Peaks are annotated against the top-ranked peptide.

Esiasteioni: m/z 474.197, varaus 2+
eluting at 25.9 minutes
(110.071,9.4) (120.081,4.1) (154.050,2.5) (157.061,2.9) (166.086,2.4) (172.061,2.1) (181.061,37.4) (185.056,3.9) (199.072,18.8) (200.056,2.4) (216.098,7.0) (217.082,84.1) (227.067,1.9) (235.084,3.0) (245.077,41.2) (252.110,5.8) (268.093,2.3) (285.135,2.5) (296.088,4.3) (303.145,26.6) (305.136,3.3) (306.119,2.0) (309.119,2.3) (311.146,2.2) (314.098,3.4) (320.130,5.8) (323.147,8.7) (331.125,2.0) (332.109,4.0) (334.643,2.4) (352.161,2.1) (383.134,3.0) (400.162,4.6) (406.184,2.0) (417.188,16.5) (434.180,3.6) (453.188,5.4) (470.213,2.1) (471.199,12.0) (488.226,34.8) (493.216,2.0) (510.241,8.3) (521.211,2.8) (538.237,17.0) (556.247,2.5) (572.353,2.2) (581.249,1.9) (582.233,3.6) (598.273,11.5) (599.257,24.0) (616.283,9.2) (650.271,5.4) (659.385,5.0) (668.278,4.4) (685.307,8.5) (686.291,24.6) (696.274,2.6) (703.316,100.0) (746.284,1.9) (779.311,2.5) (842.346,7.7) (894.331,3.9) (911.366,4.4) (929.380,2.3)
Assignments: 110.071 is Imm-H, 120.081 is Imm-F, 166.086 is y1+, 216.098 is int(SQ), 217.082 is a2+, 227.067 is b2-H2O+, 245.077 is b2+, 252.110 is int(NH), 285.135 is y2-H2O+, 303.145 is y2+, 314.098 is b3-H2O+, 323.147 is int(ANH), 332.109 is b3+, 352.161 is y6++, 400.162 is y3-NH3+, 417.188 is y3+, 470.213 is y4-H2O+, 471.199 is y4-NH3+, 488.226 is y4+, 599.257 is y5-NH3+, 616.283 is y5+, 685.307 is y6-H2O+, 686.291 is y6-NH3+, 703.316 is y6+
Proposed sequence: DESQANHF
Chance of being right: 0.99
Close rivals: nothing close
Mods: none; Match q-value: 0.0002; Neutral mass: 946.379 Da; Residues whose order the peaks leave open: D1-E2

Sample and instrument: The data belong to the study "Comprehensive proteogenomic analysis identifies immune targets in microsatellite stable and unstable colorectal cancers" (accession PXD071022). Sample: Homo sapiens. Experimental condition: material: primary tumor tissue (large intestine); clinical group: colorectal adenocarcinoma; extract: HLA class I peptides (W6/32 immunoprecipitation). The spectra come from peptides that were not subjected to protease digestion. Analysis was carried out on Orbitrap Ascend.